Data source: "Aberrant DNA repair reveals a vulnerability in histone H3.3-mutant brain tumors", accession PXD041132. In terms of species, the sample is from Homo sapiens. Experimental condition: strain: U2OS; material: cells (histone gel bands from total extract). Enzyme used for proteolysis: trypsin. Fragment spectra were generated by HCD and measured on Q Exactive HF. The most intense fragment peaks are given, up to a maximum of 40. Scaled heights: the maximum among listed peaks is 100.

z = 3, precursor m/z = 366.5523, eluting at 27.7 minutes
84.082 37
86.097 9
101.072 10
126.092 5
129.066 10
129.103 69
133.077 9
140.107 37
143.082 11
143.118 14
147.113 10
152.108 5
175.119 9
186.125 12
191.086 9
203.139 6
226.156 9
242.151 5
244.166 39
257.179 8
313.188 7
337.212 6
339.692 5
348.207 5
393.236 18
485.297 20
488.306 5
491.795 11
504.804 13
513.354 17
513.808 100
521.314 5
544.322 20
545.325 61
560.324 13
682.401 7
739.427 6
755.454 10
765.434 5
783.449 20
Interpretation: AGK[Propionyl]VRGQTPK (fairly high, 90%)
Elemental formula: C47H84N16O14; Calculated monoisotopic mass: 1096.6353 Da; Precursor error: -0.2 ppm; Matched intensity: 51%; Protein: Ubiquitin-like FUBI-ribosomal protein eS30 fusion protein (FAU, P62861); Order taken from the database: V4-T8
Assigned peaks: immonium K-NH3 = 84.082 | a2 = 101.072 | b2 = 129.066 | y1-H2O = 129.103 | y1 = 147.113 | y2-H2O = 226.156 | y2 = 244.166 | b3 = 313.188 | y7²⁺ = 393.236 | y8²⁺ = 485.297 | y9-H2O²⁺ = 504.804 | y9²⁺ = 513.808